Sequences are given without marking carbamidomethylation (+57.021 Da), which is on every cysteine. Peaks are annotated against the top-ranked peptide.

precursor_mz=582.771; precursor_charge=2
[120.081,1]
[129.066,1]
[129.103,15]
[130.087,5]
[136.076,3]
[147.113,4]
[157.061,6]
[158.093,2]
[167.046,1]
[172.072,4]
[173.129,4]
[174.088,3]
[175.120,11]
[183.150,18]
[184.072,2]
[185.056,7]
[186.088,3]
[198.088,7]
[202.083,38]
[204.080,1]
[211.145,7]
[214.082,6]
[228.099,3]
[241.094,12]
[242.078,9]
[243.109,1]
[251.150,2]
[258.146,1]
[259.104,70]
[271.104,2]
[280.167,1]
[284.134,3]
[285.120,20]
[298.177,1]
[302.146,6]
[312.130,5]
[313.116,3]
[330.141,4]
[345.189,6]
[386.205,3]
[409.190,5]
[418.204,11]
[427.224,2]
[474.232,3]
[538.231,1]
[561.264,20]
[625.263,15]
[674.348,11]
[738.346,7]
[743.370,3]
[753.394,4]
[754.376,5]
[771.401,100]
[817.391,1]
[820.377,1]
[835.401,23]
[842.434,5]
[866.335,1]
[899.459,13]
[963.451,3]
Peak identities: y1 +R 175.12, y3 +SM(ox) 409.19, y4 +E 538.23, y5 +S 625.26, y6 +L 738.35, y7 +P 835.40, y7^2 418.20, y9 +GA 963.45, b2 +SN 202.08, b3 +G 259.10, b4 +A 330.14, y1-NH3 158.09, y3-CH4SO 345.19, y4-CH4SO 474.23, y5-CH4SO 561.26, y6-CH4SO 674.35, y7-CH4SO 771.40, y7-H2O 817.39, y7-CH4SO^2 386.21, y8-CH4SO 842.43, y9-CH4SO 899.46, b2-H2O 184.07, b2-NH3 185.06, b3-H2O 241.09, b3-NH3 242.08, b4-H2O 312.13, b4-NH3 313.12, a2 174.09, a4 302.15, int. GA 129.07, int. NG 172.07, int. PL-CO 183.15, int. PL 211.15, int. NGA 243.11, int. PLS-H2O 280.17, int. PLS 298.18
Rank 1: SNGAPLSESM(ox)R [near certain, 99%]
Modifications: oxidation on M10 | Formula: C45H77N15O19S | Share of listed intensity explained: 81% | Backbone bonds with an ion: 8 of 10 | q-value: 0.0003 | Source protein: Metalloprotease TldD/E C-terminal domain-containing protein (TDE_2405, Q73JL3) | Protein's organism: Treponema denticola | Neutral mass: 1163.527 Da | Order not fixed by the main ion series: S1-N2, S9-M10

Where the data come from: In terms of species, the sample is from Treponema denticola ATCC 35405. Sample details: strain: ATCC 35405. Protein cleavage by trypsin. Fragmentation: HCD; instrument: Q Exactive.